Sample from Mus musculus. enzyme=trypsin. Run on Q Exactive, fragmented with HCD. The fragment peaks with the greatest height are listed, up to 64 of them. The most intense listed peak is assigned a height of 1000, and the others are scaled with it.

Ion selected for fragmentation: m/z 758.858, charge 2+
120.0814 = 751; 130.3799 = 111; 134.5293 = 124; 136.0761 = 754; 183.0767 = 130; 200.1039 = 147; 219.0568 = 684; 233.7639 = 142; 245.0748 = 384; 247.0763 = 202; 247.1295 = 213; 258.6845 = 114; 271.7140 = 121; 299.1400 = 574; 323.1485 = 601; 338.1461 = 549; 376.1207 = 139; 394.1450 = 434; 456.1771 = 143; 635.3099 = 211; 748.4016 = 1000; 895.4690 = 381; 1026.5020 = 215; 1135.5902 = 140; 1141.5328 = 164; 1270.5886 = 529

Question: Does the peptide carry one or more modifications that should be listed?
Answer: Negative.

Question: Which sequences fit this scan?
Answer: EHAPSIIFMDEID
Match confidence: 98%
Other candidates: none

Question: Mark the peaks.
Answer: {"immonium F": 120.0814, "int(DE)": 245.0748, "int(MD)": 247.0763, "y2": 247.1295, "b3": 338.1461, "int(MDE)": 376.1207, "int(FMD)": 394.1450, "b6": 635.3099, "b7": 748.4016, "b8": 895.4690, "b9": 1026.5020, "b10": 1141.5328, "b11": 1270.5886}

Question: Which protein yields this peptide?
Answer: 26S proteasome regulatory subunit 8 (Psmc5, P62196), residues 240 to 252.

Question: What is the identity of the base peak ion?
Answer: m/z 748.4016 is b7: the first 7 residues (EHAPSII), charge 1+.